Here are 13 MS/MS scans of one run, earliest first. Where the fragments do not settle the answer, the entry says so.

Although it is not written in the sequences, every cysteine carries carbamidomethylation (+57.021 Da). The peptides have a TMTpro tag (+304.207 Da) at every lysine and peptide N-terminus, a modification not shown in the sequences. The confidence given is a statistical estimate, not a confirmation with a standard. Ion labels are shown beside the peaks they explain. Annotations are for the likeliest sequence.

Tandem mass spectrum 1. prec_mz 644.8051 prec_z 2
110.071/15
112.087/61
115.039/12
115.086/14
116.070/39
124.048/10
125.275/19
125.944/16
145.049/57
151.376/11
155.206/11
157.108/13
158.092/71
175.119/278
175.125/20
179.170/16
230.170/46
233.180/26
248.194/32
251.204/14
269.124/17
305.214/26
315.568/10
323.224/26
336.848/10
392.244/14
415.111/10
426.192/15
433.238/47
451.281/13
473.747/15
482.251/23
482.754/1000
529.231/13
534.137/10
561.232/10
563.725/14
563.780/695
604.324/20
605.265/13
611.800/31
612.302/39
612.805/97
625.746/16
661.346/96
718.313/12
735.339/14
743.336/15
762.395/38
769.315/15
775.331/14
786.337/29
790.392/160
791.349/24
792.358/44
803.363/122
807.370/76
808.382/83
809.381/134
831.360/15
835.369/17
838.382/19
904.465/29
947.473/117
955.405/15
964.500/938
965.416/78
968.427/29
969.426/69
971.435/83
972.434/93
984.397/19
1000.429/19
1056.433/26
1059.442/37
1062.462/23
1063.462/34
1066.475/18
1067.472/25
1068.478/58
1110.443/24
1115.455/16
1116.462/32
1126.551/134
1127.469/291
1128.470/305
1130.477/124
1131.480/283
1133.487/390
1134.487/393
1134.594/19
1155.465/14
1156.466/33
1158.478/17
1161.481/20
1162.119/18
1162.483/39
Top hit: not identified
Measured neutral mass: 1287.596 Da

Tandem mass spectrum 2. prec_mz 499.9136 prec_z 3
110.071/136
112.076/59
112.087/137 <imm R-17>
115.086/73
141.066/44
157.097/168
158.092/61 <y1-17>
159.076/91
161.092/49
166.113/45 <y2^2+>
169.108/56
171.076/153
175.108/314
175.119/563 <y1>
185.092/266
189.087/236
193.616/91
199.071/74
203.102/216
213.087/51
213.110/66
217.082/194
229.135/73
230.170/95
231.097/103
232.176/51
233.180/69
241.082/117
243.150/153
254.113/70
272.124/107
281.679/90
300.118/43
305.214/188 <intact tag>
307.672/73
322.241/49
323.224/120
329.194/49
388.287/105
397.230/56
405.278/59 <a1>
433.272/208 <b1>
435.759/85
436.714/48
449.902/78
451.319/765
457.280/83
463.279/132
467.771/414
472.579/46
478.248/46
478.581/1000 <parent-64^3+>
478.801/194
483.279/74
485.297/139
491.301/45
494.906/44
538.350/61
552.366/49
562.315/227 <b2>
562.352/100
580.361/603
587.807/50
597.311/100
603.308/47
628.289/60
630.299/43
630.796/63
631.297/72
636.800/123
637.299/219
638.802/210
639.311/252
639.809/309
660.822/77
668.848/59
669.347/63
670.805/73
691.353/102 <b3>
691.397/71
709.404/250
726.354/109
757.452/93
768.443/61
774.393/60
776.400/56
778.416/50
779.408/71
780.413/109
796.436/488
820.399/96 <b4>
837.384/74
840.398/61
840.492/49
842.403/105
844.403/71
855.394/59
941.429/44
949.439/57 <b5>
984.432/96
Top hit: QEEEEAM[+15.9949]RR
Probability correct: 90%
Other candidates: none
Chemical formula: C53[13C]7H101N17[15N]2O23S; Theoretical neutral mass: 1496.7214 Da; Precursor error: -1.6 ppm; From protein: YTH domain-containing family protein 3 (YTHDF3, Q7Z739); Location: 570-578; Measured neutral mass: 1496.719 Da

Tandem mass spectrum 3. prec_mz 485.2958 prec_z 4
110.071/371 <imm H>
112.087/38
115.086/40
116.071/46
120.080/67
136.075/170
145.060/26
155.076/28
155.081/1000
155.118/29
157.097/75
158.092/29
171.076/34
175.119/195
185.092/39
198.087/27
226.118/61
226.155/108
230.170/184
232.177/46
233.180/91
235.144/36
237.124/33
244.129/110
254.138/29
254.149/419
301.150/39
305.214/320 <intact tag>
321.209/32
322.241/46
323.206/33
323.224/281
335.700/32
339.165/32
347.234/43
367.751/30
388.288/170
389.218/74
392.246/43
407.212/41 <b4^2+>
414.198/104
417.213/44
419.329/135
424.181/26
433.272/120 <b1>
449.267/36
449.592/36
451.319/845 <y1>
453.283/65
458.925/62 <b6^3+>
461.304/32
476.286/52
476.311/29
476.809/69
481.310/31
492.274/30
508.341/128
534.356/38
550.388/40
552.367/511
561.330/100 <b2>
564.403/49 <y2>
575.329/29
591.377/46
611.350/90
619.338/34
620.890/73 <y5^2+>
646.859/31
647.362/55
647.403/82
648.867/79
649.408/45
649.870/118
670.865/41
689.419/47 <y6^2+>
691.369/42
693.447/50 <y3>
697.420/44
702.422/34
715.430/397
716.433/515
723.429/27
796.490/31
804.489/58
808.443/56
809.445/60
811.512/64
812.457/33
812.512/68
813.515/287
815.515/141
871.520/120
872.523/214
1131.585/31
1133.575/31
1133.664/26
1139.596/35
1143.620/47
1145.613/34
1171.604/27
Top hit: QQHDKEIK
Probability correct: 90%
Other candidates: none
Chemical formula: C67[13C]21H147N17[15N]6O24; Theoretical neutral mass: 1937.1516 Da; Precursor error: +1.3 ppm; From protein: Golgin subfamily B member 1 (GOLGB1, Q14789); Location: 2404-2411; Measured neutral mass: 1937.154 Da

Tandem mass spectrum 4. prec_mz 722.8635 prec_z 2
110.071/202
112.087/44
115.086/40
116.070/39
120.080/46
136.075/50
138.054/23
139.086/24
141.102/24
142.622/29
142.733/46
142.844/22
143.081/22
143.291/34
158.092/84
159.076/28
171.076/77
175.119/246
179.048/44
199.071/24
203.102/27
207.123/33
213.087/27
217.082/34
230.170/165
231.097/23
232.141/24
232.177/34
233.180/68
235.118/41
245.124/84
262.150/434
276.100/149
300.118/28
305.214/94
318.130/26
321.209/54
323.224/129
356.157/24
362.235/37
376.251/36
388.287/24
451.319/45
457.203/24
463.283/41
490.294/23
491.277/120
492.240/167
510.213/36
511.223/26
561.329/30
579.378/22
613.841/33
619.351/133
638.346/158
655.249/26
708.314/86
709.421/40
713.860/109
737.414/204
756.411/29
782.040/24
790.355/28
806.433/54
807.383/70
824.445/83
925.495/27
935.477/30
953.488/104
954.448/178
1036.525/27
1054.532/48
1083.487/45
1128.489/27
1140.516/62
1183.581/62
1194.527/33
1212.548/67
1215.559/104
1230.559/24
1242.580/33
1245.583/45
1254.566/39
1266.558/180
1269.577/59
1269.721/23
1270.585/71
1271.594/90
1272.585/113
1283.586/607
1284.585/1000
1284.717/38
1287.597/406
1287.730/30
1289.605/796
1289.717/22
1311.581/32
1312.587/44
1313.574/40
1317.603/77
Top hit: none found
Measured neutral mass: 1443.712 Da

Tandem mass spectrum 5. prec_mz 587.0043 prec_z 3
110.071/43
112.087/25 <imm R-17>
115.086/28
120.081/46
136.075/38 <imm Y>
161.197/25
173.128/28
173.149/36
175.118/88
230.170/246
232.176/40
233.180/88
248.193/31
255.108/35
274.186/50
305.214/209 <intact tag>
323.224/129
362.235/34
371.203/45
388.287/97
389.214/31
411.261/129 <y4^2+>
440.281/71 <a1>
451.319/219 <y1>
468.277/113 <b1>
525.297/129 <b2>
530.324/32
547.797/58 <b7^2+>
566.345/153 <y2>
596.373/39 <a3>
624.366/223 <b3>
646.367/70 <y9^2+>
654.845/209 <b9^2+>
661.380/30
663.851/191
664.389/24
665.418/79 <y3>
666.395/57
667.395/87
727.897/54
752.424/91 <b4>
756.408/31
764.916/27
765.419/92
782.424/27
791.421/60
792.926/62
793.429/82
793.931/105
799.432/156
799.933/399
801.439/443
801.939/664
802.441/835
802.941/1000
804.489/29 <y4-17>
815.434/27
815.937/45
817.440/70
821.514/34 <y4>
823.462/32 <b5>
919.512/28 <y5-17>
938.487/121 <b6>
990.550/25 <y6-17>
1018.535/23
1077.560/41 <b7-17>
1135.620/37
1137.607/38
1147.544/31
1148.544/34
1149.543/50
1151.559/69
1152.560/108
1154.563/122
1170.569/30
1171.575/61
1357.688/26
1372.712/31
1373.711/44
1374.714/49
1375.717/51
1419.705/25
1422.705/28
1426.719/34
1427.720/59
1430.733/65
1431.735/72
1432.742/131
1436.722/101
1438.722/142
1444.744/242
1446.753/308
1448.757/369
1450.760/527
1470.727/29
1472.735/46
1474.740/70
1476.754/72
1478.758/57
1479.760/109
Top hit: YGVQADRVDK
Probability correct: 99%
Other candidates: none
Chemical formula: C65[13C]14H129N17[15N]4O23; Theoretical neutral mass: 1757.9921 Da; Precursor error: -0.6 ppm; From protein: Src substrate cortactin (CTTN, Q14247); Location: 162-171; Measured neutral mass: 1757.991 Da

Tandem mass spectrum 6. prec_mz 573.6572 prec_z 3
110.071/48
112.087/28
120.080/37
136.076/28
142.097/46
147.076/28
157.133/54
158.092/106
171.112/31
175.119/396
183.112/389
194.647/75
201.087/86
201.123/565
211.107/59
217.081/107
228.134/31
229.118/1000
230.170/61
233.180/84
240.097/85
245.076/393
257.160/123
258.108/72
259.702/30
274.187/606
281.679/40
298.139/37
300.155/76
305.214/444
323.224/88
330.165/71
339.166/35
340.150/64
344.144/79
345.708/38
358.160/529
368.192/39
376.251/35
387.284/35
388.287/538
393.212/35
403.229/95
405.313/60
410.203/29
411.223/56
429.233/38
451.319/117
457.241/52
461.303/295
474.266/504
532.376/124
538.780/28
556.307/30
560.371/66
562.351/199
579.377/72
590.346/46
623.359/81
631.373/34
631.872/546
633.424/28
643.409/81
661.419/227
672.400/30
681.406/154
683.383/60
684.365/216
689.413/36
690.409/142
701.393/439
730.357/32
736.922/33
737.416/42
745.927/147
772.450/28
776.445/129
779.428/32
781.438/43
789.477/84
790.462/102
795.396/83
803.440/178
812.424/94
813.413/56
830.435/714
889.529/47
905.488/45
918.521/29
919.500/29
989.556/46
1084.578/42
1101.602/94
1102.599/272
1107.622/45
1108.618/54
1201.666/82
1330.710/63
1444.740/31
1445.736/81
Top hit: no reliable match
Measured neutral mass: 1717.950 Da

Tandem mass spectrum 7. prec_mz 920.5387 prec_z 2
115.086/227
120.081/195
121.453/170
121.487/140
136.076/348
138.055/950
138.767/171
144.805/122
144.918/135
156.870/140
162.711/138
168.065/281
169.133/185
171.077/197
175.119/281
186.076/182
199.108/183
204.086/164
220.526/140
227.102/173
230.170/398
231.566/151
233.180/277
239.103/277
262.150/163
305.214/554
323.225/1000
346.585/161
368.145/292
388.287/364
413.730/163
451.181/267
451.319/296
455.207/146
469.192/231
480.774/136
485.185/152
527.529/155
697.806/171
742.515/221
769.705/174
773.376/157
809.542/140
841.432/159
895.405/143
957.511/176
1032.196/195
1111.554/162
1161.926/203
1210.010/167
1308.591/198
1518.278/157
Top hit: no peptide assigned
Measured neutral mass: 1839.063 Da

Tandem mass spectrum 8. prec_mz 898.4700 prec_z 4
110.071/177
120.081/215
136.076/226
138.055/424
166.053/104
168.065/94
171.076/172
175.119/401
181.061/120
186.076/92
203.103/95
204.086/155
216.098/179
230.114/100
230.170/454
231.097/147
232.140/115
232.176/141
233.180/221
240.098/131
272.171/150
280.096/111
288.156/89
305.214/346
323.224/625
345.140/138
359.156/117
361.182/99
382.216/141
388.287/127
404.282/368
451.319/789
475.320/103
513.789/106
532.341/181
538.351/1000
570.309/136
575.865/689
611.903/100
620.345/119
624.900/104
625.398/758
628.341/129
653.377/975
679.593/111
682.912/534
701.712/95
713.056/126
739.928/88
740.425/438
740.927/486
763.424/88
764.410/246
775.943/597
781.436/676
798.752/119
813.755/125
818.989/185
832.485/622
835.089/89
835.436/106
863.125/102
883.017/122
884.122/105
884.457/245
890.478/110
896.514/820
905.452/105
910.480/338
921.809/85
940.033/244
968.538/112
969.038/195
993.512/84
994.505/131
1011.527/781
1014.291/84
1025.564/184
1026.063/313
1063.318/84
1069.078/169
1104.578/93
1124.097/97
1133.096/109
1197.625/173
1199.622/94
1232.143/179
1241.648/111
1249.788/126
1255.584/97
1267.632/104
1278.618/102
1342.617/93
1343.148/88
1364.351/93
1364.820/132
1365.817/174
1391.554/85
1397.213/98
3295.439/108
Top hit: not identified
Measured neutral mass: 3589.851 Da

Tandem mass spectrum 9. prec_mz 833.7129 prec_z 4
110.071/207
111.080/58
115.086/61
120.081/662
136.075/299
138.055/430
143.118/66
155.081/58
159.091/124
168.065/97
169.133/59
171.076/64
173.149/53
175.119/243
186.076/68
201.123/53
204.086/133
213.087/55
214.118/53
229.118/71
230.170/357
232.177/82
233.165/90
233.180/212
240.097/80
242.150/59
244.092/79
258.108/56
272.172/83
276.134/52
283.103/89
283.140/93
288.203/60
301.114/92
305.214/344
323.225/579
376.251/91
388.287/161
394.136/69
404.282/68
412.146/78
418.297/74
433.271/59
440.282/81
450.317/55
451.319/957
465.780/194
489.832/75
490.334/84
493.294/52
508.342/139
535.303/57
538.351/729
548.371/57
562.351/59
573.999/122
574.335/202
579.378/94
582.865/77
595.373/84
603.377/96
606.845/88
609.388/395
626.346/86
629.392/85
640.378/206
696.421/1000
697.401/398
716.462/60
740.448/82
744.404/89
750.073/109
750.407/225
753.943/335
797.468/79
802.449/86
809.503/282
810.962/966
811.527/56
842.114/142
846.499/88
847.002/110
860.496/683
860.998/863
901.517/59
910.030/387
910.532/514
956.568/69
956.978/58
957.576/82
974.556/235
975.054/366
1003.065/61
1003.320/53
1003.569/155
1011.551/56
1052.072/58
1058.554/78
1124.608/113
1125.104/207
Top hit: not identified
Measured neutral mass: 3330.822 Da

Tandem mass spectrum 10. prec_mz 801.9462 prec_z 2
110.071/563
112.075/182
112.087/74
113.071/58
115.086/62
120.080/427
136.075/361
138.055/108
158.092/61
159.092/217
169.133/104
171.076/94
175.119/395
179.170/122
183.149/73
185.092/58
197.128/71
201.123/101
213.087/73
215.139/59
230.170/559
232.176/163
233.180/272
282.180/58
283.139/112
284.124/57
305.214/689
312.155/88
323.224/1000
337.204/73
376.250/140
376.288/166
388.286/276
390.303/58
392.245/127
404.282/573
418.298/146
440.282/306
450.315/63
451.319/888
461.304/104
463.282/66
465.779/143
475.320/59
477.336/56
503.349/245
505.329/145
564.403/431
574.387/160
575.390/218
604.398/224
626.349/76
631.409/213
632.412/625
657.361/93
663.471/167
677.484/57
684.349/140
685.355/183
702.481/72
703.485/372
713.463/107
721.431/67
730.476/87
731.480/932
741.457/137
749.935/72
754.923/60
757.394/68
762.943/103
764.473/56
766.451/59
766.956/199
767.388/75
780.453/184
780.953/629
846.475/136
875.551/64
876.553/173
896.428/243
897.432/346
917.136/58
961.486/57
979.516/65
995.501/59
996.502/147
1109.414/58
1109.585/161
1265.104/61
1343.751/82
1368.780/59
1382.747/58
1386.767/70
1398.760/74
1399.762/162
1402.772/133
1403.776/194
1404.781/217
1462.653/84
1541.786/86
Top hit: no peptide assigned
Measured neutral mass: 1601.878 Da

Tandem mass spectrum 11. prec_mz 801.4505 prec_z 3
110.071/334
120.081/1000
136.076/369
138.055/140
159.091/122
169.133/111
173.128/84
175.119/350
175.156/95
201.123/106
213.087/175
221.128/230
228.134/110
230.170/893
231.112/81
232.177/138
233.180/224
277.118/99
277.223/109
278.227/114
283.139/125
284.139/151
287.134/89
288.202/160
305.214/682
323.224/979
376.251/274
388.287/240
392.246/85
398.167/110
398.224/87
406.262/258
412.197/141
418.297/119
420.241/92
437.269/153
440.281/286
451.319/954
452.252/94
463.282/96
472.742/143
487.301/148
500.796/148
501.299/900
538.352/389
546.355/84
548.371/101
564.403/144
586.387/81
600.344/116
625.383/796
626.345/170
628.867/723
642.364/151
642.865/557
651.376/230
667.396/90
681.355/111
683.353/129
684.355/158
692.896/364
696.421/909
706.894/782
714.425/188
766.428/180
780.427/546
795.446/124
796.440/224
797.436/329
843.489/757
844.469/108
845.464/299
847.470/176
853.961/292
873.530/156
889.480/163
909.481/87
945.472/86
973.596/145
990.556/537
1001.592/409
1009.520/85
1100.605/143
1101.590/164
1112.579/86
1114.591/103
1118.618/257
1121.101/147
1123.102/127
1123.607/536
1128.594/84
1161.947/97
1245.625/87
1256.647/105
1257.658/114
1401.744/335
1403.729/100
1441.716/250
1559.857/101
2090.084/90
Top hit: no confident match
Measured neutral mass: 2401.330 Da

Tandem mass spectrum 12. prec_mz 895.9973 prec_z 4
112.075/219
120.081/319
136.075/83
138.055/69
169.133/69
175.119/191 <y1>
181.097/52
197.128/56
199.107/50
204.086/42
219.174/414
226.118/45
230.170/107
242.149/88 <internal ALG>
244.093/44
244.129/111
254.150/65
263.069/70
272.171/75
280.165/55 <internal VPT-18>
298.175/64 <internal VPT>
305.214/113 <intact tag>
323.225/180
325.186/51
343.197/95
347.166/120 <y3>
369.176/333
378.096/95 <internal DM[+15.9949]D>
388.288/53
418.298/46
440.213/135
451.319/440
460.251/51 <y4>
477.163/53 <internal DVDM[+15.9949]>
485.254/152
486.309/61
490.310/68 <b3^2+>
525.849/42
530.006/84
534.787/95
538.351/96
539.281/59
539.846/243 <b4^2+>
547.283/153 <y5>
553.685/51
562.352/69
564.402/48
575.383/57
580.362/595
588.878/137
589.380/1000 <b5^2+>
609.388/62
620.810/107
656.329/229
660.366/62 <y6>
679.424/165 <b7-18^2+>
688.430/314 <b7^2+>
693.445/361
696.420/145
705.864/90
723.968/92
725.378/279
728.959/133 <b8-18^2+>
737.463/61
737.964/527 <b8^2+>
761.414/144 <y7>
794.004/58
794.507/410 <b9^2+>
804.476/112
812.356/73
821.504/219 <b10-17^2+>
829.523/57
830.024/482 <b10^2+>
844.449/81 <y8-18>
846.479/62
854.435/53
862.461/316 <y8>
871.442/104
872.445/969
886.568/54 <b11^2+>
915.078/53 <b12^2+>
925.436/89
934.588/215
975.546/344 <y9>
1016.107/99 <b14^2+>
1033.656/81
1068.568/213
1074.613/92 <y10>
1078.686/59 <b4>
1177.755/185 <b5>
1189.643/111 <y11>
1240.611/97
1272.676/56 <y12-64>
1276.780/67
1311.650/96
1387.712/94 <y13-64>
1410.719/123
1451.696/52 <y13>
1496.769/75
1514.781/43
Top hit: KQNVVPTVLALGSDVDM[+15.9949]DVLTTLSLGDR
Probability correct: 99%
Other candidates: none
Chemical formula: C143[13C]14H268N36[15N]4O51S; Theoretical neutral mass: 3579.9679 Da; Precursor error: -2.2 ppm; From protein: Collagen alpha-2(VI) chain (COL6A2, P12110); Location: 966-993; Measured neutral mass: 3579.960 Da

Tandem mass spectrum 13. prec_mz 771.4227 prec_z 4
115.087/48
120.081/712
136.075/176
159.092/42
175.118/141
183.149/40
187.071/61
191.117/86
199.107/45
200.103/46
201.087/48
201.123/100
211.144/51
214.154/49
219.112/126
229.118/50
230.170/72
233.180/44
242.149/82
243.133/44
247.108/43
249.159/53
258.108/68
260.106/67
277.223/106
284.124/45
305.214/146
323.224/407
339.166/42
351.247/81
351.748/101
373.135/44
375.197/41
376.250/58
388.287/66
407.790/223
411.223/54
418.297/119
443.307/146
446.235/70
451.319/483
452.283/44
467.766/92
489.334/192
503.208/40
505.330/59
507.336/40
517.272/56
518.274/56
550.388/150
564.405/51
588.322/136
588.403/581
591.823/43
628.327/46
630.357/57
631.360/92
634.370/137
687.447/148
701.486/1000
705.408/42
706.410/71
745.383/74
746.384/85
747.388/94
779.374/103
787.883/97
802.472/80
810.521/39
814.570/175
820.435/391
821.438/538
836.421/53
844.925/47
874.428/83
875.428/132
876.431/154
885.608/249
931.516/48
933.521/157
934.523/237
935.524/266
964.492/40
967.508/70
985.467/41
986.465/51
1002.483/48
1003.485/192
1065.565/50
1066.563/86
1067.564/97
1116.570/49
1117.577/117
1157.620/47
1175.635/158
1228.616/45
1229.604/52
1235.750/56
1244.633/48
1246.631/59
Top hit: unknown
Measured neutral mass: 3081.662 Da

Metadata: Taxon: Homo sapiens. The protease used was trypsin. Run on Orbitrap Exploris 480, fragmented with HCD.